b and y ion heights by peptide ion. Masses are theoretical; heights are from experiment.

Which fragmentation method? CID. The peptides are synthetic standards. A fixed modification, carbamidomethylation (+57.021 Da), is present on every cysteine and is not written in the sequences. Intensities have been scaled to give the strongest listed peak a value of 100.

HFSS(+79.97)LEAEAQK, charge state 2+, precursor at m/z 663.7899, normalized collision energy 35
- 275.171 (7) y2
- 285.135 (100) b2
- 326.628 (2) b5^2
- 346.208 (45) y3
- 372.167 (7) b3
- 391.149 (4) b6^2
- 394.711 (1) y7^2
- 426.668 (6) b7^2
- 475.251 (30) y4
- 478.210 (5) y8^2
- 491.189 (4) b8^2
- 521.726 (1) y9^2
- 526.708 (2) b9^2
- 546.288 (37) y5
- 590.737 (25) b10^2
- 595.260 (8) y10^2
- 652.249 (7) b5
- 675.331 (24) y6
- 781.292 (15) b6
- 788.415 (37) y7
- 852.329 (11) b7
- 955.413 (15) y8
- 981.371 (24) b8
- 1042.445 (35) y9
- 1052.408 (10) b9
- 1180.467 (19) b10
- 1189.514 (17) y10

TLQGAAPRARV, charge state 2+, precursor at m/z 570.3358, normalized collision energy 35
- 215.139 (13) b2
- 274.187 (3) y2
- 299.693 (7) y5^2
- 335.211 (3) y6^2
- 343.198 (11) b3
- 345.224 (8) y3
- 370.730 (10) y7^2
- 398.227 (7) b8^2
- 399.241 (11) y8^2
- 400.219 (11) b4
- 433.746 (7) b9^2
- 463.270 (33) y9^2
- 471.256 (34) b5
- 501.326 (13) y4
- 511.796 (100) b10^2
- 542.293 (36) b6
- 598.378 (10) y5
- 639.346 (3) b7
- 669.415 (13) y6
- 740.453 (13) y7
- 795.447 (18) b8
- 797.474 (25) y8
- 866.484 (7) b9
- 925.533 (8) y9
- 1022.585 (3) b10

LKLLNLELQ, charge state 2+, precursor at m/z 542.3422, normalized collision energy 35
- 234.681 (2) b4^2
- 242.186 (29) b2
- 260.160 (13) y2
- 355.270 (16) b3
- 389.203 (21) y3
- 412.766 (8) b7^2
- 468.354 (76) b4
- 469.308 (45) b8^2
- 485.800 (39) y8^2
- 502.287 (31) y4
- 582.397 (35) b5
- 616.330 (34) y5
- 695.481 (63) b6
- 729.414 (13) y6
- 824.524 (60) b7
- 842.498 (32) y7
- 937.608 (100) b8
- 970.593 (6) y8

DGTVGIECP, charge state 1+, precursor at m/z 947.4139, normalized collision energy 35
- 373.172 (1) b4
- 405.144 (5) y3
- 430.193 (1) b5
- 518.228 (2) y4
- 543.277 (7) b6
- 575.249 (9) y5
- 672.320 (18) b7
- 674.318 (10) y6
- 775.365 (5) y7
- 832.351 (100) b8

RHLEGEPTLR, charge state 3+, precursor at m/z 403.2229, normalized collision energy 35
- 175.119 (3) y1
- 204.129 (4) b3^2
- 243.655 (66) y4^2
- 268.651 (31) b4^2
- 288.203 (6) y2
- 294.167 (17) b2
- 297.161 (12) b5^2
- 361.683 (89) b6^2
- 389.251 (14) y3
- 407.251 (7) b3
- 457.751 (3) y8^2
- 486.303 (100) y4
- 536.294 (12) b4
- 593.315 (5) b5
- 615.346 (2) y5
- 672.367 (20) y6
- 722.358 (24) b6
- 801.410 (3) y7

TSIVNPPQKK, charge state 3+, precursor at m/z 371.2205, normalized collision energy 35
- 189.087 (17) b2
- 299.190 (1) y5^2
- 356.211 (4) y6^2
- 405.745 (30) y7^2
- 462.287 (100) y8^2
- 505.803 (48) y9^2
- 597.372 (3) y5

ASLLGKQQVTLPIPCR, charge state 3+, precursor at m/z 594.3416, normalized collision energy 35
- 321.673 (9) y5^2
- 378.215 (3) y6^2
- 385.245 (1) b4
- 428.739 (1) y7^2
- 432.202 (8) y3
- 463.277 (5) b9^2
- 513.801 (18) b10^2
- 545.286 (1) y4
- 570.361 (66) b6
- 618.869 (1) b12^2
- 642.339 (100) y5
- 675.411 (5) b13^2
- 698.890 (4) y12^2
- 755.423 (4) y6
- 856.471 (3) y7
- 1026.594 (2) b10
- 1139.678 (4) b11

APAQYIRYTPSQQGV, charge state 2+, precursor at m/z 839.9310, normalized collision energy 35
- 303.166 (2) y3
- 368.193 (2) b4
- 431.225 (2) y4
- 518.257 (2) y5
- 531.256 (3) b5
- 532.780 (1) b9^2
- 574.807 (1) y10^2
- 615.310 (66) y6
- 624.822 (1) b11^2
- 644.340 (5) b6
- 656.338 (1) y11^2
- 688.852 (5) b12^2
- 716.357 (9) y7
- 720.367 (2) y12^2
- 752.881 (21) b13^2
- 755.886 (2) y13^2
- 781.392 (17) b14^2
- 800.441 (12) b7
- 804.412 (13) y14^2
- 879.421 (4) y8
- 963.505 (12) b8
- 1035.522 (12) y9
- 1064.552 (100) b9
- 1148.606 (6) y10
- 1161.605 (2) b10
- 1248.637 (4) b11
- 1311.669 (5) y11
- 1376.696 (10) b12
- 1439.728 (1) y12

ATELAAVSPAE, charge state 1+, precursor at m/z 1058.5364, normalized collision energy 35
- 316.150 (2) y3
- 403.182 (11) y4
- 415.219 (2) b4
- 486.256 (6) b5
- 502.251 (3) y5
- 557.293 (21) b6
- 573.288 (10) y6
- 644.325 (30) y7
- 656.361 (77) b7
- 743.393 (100) b8
- 757.409 (3) y8
- 840.446 (4) b9
- 886.452 (3) y9
- 911.483 (19) b10
- 987.499 (2) y10

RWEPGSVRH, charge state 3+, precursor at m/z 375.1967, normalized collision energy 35
- 156.077 (21) y1
- 206.127 (4) y3^2
- 249.643 (17) y4^2
- 285.145 (2) b4^2
- 312.178 (15) y2
- 313.656 (6) b5^2
- 326.680 (98) y6^2
- 343.188 (15) b2
- 357.172 (12) b6^2
- 411.246 (25) y3
- 472.230 (100) b3
- 484.757 (73) b8^2
- 498.278 (31) y4
- 555.300 (23) y5
- 626.305 (10) b5
- 652.353 (8) y6
- 713.337 (2) b6

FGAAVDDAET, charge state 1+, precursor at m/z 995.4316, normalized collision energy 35
- 347.171 (3) b4
- 446.240 (8) b5
- 550.199 (2) y5
- 561.267 (16) b6
- 649.268 (4) y6
- 676.294 (17) b7
- 720.305 (4) y7
- 747.331 (30) b8
- 791.342 (3) y8
- 848.363 (7) y9
- 876.373 (100) b9